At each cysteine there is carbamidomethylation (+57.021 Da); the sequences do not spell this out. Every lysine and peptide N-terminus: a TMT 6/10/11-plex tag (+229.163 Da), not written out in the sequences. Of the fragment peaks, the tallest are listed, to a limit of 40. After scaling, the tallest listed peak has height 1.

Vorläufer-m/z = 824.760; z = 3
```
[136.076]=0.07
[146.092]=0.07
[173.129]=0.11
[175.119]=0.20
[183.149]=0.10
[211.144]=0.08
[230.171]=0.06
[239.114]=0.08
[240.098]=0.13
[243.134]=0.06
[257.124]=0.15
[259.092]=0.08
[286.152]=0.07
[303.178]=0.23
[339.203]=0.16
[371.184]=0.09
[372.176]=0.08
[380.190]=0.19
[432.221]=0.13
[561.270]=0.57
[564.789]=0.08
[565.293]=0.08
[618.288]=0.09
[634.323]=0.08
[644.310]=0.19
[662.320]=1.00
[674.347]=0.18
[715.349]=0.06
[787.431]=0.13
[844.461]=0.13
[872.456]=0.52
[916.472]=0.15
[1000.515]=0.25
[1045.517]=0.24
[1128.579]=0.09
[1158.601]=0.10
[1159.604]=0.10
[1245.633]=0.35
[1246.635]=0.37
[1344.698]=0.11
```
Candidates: {"ESDTPLQQVSIEEILEEQR": 0.99}
Calculated mass: 2471.2594 Da
Intensity explained: 85%
Bonds covered: 14 of 18
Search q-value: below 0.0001
Source protein: U6 snRNA-associated Sm-like protein LSm1 (LSM1, O15116)
Measured neutral mass: 2471.258 Da
Residues the ladder does not order: E1-D3, P5-L6, L15-E16
Fragment ions:
- 175.119: y1
- 183.149: int(PL-CO)
- 211.144: int(PL)
- 230.171: tag ion
- 243.134: int(IE)
- 257.124: int(QQ)
- 259.092: int(EE)
- 286.152: y2-NH3
- 303.178: y2
- 339.203: int(PLQ)
- 372.176: int(IEE)
- 432.221: y3
- 561.270: b3
- 634.323: a4
- 644.310: b4-H2O
- 662.320: b4
- 674.347: y5
- 787.431: y6
- 844.461: a6
- 872.456: b6
- 916.472: y7
- 1000.515: b7
- 1045.517: y8
- 1128.579: b8
- 1158.601: y9
- 1159.604: y9 13C
- 1245.633: y10
- 1246.635: y10 13C
- 1344.698: y11

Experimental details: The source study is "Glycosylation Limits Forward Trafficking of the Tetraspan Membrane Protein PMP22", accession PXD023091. The sample under study is from Homo sapiens. Recorded for this sample: strain: HEK293; material: cell lysate; treatment: anti-myc co-immunoprecipitation (PMP22 bait); extract: anti-myc immunoprecipitate; method: TMT 6-plex, MudPIT LC-MS/MS. Proteins were proteolysed with trypsin. The spectra were recorded with HCD fragmentation.